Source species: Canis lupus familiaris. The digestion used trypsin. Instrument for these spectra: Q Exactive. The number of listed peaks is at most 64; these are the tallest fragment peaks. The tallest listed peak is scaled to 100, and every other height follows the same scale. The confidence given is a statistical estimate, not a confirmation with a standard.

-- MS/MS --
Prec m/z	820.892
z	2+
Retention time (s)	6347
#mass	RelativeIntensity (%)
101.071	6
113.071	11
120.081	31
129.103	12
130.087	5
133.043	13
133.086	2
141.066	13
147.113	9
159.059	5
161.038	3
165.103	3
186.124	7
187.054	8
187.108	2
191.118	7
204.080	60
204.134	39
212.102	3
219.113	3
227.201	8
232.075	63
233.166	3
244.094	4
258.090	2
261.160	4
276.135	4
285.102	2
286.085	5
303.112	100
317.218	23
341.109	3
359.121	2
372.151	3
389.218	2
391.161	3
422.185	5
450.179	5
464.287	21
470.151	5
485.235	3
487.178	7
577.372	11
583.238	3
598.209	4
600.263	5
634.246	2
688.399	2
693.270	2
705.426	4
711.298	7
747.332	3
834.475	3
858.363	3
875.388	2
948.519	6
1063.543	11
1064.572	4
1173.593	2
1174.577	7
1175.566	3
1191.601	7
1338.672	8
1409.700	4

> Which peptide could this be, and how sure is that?
C[Carbamidomethyl]AAFQDNEQLFLGK
Reliability: 0.99
Alternative assignments: none found

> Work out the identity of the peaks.
- 147.113: y1
- 204.134: y2
- 317.218: y3
- 464.287: y4
- 577.372: y5
- 705.426: y6
- 834.475: y7
- 948.519: y8
- 1063.543: y9
- 1191.601: y10
- 1338.672: y11
- 1409.700: y12
- 232.075: b2
- 303.112: b3
- 450.179: b4
- 693.270: b6
- 129.103: y1-H2O
- 130.087: y1-NH3
- 186.124: y2-H2O
- 187.108: y2-NH3
- 688.399: y6-NH3
- 1173.593: y10-H2O
- 1174.577: y10-NH3
- 285.102: b3-H2O
- 133.043: a1
- 204.080: a2
- 422.185: a4
- 191.118: internal AF-CO
- 219.113: internal AF
- 233.166: internal LF-CO
- 244.094: internal QD
- 261.160: internal LF
- 276.135: internal FQ
- 341.109: internal DNE-H2O
- 359.121: internal DNE
- 372.151: internal NEQ
- 389.218: internal QLF
- 391.161: internal FQD
- 485.235: internal NEQL
- 487.178: internal QDNE
- 101.071: imm. Q
- 120.081: imm. F